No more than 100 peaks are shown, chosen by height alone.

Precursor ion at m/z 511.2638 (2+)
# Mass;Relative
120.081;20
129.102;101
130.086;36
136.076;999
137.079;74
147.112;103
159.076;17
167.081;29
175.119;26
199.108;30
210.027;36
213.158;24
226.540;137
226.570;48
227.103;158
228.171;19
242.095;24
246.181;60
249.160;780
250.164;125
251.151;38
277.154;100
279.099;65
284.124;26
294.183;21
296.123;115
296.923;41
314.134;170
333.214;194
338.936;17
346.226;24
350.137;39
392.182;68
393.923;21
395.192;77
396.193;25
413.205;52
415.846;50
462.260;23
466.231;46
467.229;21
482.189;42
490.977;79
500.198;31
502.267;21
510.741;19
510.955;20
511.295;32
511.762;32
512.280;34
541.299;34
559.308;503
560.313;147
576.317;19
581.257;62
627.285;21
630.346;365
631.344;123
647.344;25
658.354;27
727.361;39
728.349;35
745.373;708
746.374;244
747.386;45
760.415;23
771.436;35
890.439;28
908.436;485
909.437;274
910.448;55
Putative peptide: IYDAPESVK
P(correct): 99%
Alternative assignments: -
Calculated monoisotopic mass: 1020.5128 Da | Matched intensity: 83% | Bonds covered: 8 of 8 | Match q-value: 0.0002 | From protein: phosphatidylserine decarboxylase (FOMPIDRAFT_140862, S8F1Y4) | Residues: 83-91 | Neutral mass: 1020.513 Da | Residues the ladder does not order: none
Fragment annotation: 136.08 is Imm-Y | 249.16 is a2 | 745.37 is y7 | 559.31 is y5 | 908.44 is y8 | 630.35 is y6 | 909.44 is y8 iso1 | 746.37 is y7 iso1 | 333.21 is y3 | 314.13 is internal PES | 227.10 is internal PE | 560.31 is y5 iso1 | 250.16 is a2 iso1 | 631.34 is y6 iso1 | 296.12 is internal PES-H2O | 147.11 is y1 | 129.10 is y1-H2O | 277.15 is b2 | 137.08 is Imm-Y iso1 | 392.18 is b3 | 279.10 is internal YD | 246.18 is y2 | 910.45 is y8 iso2 | 413.21 is internal PESV | 727.36 is y7-H2O | 350.14 is internal YDA | 130.09 is y1-NH3 | 728.35 is y7-NH3 | 541.30 is y5-H2O | 199.11 is internal PE-CO | 284.12 is internal DAP | 462.26 is y4 | 228.17 is y2-H2O

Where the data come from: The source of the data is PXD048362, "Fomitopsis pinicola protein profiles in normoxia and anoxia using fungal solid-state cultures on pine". The analysed material came from Fomitopsis pinicola. Proteins were digested with trypsin. The measurements were made on Orbitrap Exploris 480.